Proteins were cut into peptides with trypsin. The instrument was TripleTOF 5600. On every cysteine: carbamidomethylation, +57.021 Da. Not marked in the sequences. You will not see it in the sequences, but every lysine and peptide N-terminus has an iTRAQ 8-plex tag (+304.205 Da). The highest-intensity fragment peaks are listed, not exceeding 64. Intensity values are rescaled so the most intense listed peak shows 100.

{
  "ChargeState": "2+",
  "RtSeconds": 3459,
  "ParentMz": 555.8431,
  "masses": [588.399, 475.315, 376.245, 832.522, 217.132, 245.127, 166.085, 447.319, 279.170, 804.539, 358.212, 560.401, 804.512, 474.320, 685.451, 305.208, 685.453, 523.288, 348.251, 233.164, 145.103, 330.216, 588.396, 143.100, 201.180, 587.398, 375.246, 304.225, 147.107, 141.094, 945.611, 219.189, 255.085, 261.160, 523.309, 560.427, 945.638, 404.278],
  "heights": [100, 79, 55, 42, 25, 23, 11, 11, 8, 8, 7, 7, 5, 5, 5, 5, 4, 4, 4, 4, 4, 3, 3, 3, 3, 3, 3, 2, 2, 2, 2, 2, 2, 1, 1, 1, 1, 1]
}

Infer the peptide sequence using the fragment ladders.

The precursor appears at m/z 555.8431 with charge 2+; its neutral mass is 1109.672 Da.

Series: y; read from: C-terminus; start: water plus a proton (19.018):
y1 166.085: +147.067 = F
y2 279.170: +113.085 = L/I
y4 523.288: +244.118 = a gap (could be F + P, or L/I + M, in either order)
From the last y ion to the intact peptide (MH+): 587.39 = a stretch that the mass alone does not identify

b-ion series, N-terminus onward, starting at 1.007 (a proton):
b1 376.245: +375.238 = A with the terminal +304.21
b2 475.315: +99.070 = V
b3 588.399: +113.084 = L/I
b4 685.453: +97.054 = P
b5 832.522: +147.069 = F
b6 945.611: +113.089 = L/I
What remains between the final b ion and the whole peptide (MH+, less water)? 147.06 = F

The peptide in the match is AVIPFIF, at 1109.679 Da by calculation. Telling L from I takes more than these masses.

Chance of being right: 99%
Labelled peaks: 166.085 [y1] | 279.170 [y2] | 523.288 [y4] | 376.245 [b1] | 475.315 [b2] | 588.399 [b3] | 685.453 [b4] | 832.522 [b5] | 945.611 [b6] | 261.160 [y2-H2O] | 348.251 [a1] | 447.319 [a2] | 560.401 [a3] | 217.132 [internal PF-CO] | 245.127 [internal PF] | 358.212 [internal IPF] | 305.208 [tag ion]